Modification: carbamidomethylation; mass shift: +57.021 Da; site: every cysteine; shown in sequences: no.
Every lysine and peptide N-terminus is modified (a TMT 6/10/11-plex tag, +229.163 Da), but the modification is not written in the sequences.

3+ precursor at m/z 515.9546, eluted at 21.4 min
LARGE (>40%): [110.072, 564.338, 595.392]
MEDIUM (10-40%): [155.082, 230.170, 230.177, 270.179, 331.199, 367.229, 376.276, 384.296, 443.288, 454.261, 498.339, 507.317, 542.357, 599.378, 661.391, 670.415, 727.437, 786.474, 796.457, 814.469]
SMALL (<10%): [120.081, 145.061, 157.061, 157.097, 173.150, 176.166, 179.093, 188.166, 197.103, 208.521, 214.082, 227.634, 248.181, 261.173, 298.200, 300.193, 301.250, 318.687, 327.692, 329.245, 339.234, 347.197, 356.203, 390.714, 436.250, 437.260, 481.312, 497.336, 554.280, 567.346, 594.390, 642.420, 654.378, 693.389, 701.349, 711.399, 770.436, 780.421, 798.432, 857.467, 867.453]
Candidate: HSLSGSSPGMK (99%)
Theoretical neutral mass: 1544.8387 Da
Share of listed intensity explained: 49%
Source protein: Serine/arginine repetitive matrix protein 2 (SRRM2, Q9UQ35)
Protein positions: 1457-1467
Species: Homo sapiens
Order not fixed by the main ion series: none
Matched peaks: immonium H = 110.072, internal-SG = 145.061, internal-PG = 155.082, b(2)^2+ = 227.634, intact tag = 230.170, b(4)-H2O^2+ = 318.687, b(4)^2+ = 327.692, y(4)^2+ = 331.199, a(1) = 339.234, b(5)-H2O^2+ = 347.197, b(5)^2+ = 356.203, b(1) = 367.229, y(1) = 376.276, b(6)-H2O^2+ = 390.714, b(2)-H2O = 436.250, b(2) = 454.261, y(2) = 507.317, y(3) = 564.338, b(3) = 567.346, b(4) = 654.378, y(4) = 661.391, b(5)-H2O = 693.389, b(5) = 711.399, a(6) = 770.436, b(6)-H2O = 780.421, b(6) = 798.432, b(7)-H2O = 867.453

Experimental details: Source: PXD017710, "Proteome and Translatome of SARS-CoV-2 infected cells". Material from Homo sapiens was analysed. Experimental condition: run type: fraction series; material: cells; fraction: 8. Protease for the digest: trypsin. The measurements used Q Exactive HF as the mass spectrometer and HCD for fragmentation.